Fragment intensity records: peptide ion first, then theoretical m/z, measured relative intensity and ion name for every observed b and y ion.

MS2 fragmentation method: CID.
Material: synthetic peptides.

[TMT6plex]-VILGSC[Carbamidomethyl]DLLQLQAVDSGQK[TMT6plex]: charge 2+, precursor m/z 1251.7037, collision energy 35
376.276: 6 = y1 / 442.323: 19 = b2 / 504.334: 4 = y2 /
555.407: 25 = b3 / 561.356: 12 = y3 / 612.428: 12 = b4 /
648.388: 95 = y4 / 699.460: 11 = b5 / 763.415: 46 = y5 /
764.948: 13 = y12++ / 859.491: 7 = b6 / 862.483: 26 = y6 /
902.477: 2 = y14++ / 933.520: 56 = y7 / 974.518: 100 = b7 /
1061.579: 34 = y8 / 1087.602: 53 = b8 / 1174.663: 60 = y9 /
1200.686: 53 = b9 / 1302.721: 39 = y10 / 1328.745: 65 = b10 /
1415.806: 31 = y11 / 1441.829: 39 = b11 / 1528.890: 48 = y12 /
1569.887: 32 = b12 / 1640.924: 19 = b13 / 1643.917: 11 = y13 /
1739.993: 22 = b14 / 1803.947: 8 = y14 / 1855.020: 37 = b15 /
1890.979: 7 = y15 / 1942.052: 3 = b16 / 1948.001: 22 = y16 /
1999.073: 1 = b17

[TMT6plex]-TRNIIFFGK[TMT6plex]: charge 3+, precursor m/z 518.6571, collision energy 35
244.163: 11 = b2++ / 290.686: 4 = y3++ / 301.185: 27 = b3++ /
331.218: 2 = b1 / 357.727: 36 = b4++ / 364.221: 1 = y4++ /
376.276: 13 = y1 / 414.269: 61 = b5++ / 433.297: 100 = y2 /
487.319: 4 = b2 / 487.803: 67 = b6++ / 561.337: 35 = b7++ /
580.366: 82 = y3 / 589.848: 10 = b8++ / 601.362: 2 = b3 /
612.377: 3 = y8++ / 714.446: 12 = b4 / 727.434: 85 = y4 /
827.530: 17 = b5 / 840.518: 10 = y5 / 953.602: 5 = y6 /
974.598: 13 = b6 / 1067.645: 3 = y7 / 1121.667: 2 = b7 /
1178.688: 1 = b8

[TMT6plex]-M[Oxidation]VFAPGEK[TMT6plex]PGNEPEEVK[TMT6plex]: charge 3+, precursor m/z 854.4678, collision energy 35
614.325: 20 = y9++ / 667.881: 60 = b8++ / 694.380: 40 = b4 /
792.953: 40 = y10++ / 830.482: 80 = y5 / 934.512: 100 = y13++ /
970.030: 20 = y14++ / 1043.565: 80 = y15++ / 1093.099: 60 = y16++ /
1227.642: 60 = y9

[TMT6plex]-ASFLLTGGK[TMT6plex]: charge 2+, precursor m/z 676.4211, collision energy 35
301.207: 18 = b1 / 376.276: 10 = y1 / 388.239: 22 = b2 /
433.297: 15 = y2 / 490.319: 62 = y3 / 535.308: 52 = b3 /
591.366: 100 = y4 / 648.392: 88 = b4 / 704.450: 74 = y5 /
761.476: 72 = b5 / 817.534: 49 = y6 / 862.524: 39 = b6 /
919.545: 10 = b7 / 964.603: 28 = y7 / 976.567: 8 = b8 /
1051.635: 47 = y8

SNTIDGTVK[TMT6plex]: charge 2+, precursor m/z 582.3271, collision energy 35
202.082: 3 = b2 / 303.130: 11 = b3 / 317.210: 1 = y4++ /
376.276: 100 = y1 / 416.214: 13 = b4 / 431.266: 2 = y6++ /
475.344: 42 = y2 / 481.790: 18 = y7++ / 531.241: 28 = b5 /
538.811: 9 = y8++ / 576.392: 11 = y3 / 588.262: 2 = b6 /
633.413: 37 = y4 / 689.310: 11 = b7 / 748.440: 59 = y5 /
788.378: 15 = b8 / 861.524: 13 = y6 / 962.572: 2 = y7

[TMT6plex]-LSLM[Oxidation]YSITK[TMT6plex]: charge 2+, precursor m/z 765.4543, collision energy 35
343.254: 50 = b1 / 477.323: 100 = y2 / 543.370: 50 = b3 /
677.440: 50 = y4 / 840.503: 50 = y5 / 1187.654: 50 = y8

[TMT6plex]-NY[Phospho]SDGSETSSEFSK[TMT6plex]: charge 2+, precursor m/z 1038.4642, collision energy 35
344.213: 5 = b1 / 376.276: 11 = y1 / 463.308: 9 = y2 /
507.769: 2 = y7++ / 587.243: 6 = b2 / 610.376: 19 = y3 /
674.275: 4 = b3 / 739.419: 5 = y4 / 745.346: 2 = y12++ /
789.302: 100 = b4 / 826.451: 11 = y5 / 846.323: 7 = b5 /
866.861: 1 = y13++ / 913.483: 16 = y6 / 933.355: 3 = b6 /
1014.531: 24 = y7 / 1062.398: 8 = b7 / 1143.573: 6 = y8 /
1163.446: 2 = b8 / 1230.605: 4 = y9 / 1250.478: 1 = b9 /
1287.627: 70 = y10 / 1402.654: 4 = y11 / 1466.552: 4 = b11 /
1489.686: 6 = y12 / 1613.621: 4 = b12 / 1700.653: 2 = b13 /
1732.715: 1 = y13

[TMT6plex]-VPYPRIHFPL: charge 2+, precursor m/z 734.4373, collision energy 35
229.155: 5 = y2 / 329.239: 32 = b1 / 376.223: 3 = y3 /
421.758: 1 = b5++ / 546.829: 6 = b7++ / 570.322: 2 = y9++ /
589.355: 4 = b3 / 620.364: 25 = b8++ / 668.890: 8 = b9++ /
842.509: 1 = b5 / 879.520: 5 = y7 / 1042.583: 1 = y8 /
1092.652: 4 = b7 / 1139.636: 100 = y9 / 1239.720: 10 = b8

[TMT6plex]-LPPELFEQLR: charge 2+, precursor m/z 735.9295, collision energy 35
343.254: 37 = b1 / 416.262: 5 = y3 / 440.307: 1 = b2 /
516.280: 3 = y8++ / 545.304: 2 = y4 / 564.806: 40 = y9++ /
666.402: 6 = b4 / 692.373: 4 = y5 / 779.486: 4 = b5 /
805.457: 9 = y6 / 926.555: 3 = b6 / 934.499: 3 = y7 /
1031.552: 8 = y8 / 1055.597: 5 = b7 / 1128.605: 100 = y9 /
1183.656: 2 = b8 / 1296.740: 2 = b9

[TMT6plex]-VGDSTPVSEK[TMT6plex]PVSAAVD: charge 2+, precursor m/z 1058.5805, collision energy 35
329.239: 4 = b1 / 386.260: 4 = b2 / 501.287: 98 = b3 /
588.319: 5 = b4 / 658.341: 2 = y7 / 689.367: 14 = b5 /
729.914: 23 = b10++ / 778.440: 3 = b11++ / 786.419: 1 = b6 /
827.974: 32 = b12++ / 871.490: 26 = b13++ / 885.488: 11 = b7 /
894.465: 4 = y16++ / 907.009: 33 = b14++ / 942.528: 93 = b15++ /
972.520: 5 = b8 / 992.062: 100 = b16++ / 1015.599: 14 = y8 /
1101.562: 12 = b9 / 1144.641: 1 = y9 / 1231.673: 10 = y10 /
1427.794: 17 = y12 / 1458.820: 12 = b10 / 1528.842: 2 = y13 /
1615.874: 57 = y14 / 1654.942: 2 = b12 / 1730.901: 2 = y15 /
1787.922: 6 = y16

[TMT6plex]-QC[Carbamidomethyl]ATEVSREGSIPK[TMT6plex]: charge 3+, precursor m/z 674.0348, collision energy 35
237.168: 2 = y2++ / 337.226: 2 = y4++ / 358.229: 14 = b1 /
376.276: 14 = y1 / 473.328: 100 = y2 / 508.309: 4 = y7++ /
518.259: 8 = b2 / 551.825: 6 = y8++ / 581.298: 28 = b8++ /
586.413: 13 = y3 / 589.297: 9 = b3 / 601.359: 73 = y9++ /
645.819: 17 = b9++ / 665.880: 10 = y10++ / 690.344: 9 = b4 /
716.404: 10 = y11++ / 717.846: 15 = b11++ / 730.466: 15 = y5 /
751.922: 14 = y12++ / 774.388: 28 = b12++ / 819.387: 36 = b5 /
822.914: 5 = b13++ / 831.938: 35 = y13++ / 859.509: 15 = y6 /
918.455: 22 = b6 / 1005.487: 6 = b7 / 1102.642: 2 = y8 /
1290.631: 1 = b9 / 1547.769: 7 = b12

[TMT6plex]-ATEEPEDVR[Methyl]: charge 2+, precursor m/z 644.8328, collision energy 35
189.135: 2 = y1 / 288.203: 52 = y2 / 301.207: 2 = b1 /
402.255: 1 = b2 / 403.230: 2 = y3 / 531.298: 5 = b3 /
629.325: 7 = y5 / 660.340: 14 = b4 / 758.368: 3 = y6 /
886.436: 4 = b6 / 887.411: 1 = y7 / 988.458: 3 = y8 /
1001.462: 100 = b7 / 1100.531: 4 = b8

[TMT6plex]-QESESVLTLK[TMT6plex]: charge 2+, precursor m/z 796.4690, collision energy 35
358.229: 25 = b1 / 376.276: 52 = y1 / 487.271: 45 = b2 /
489.360: 36 = y2 / 574.303: 13 = b3 / 590.407: 59 = y3 /
703.346: 100 = b4 / 790.378: 14 = b5 / 802.560: 8 = y5 /
889.446: 86 = b6 / 1002.531: 47 = b7 / 1018.635: 13 = y7 /
1103.578: 23 = b8 / 1105.667: 44 = y8 / 1216.662: 15 = b9 /
1234.709: 35 = y9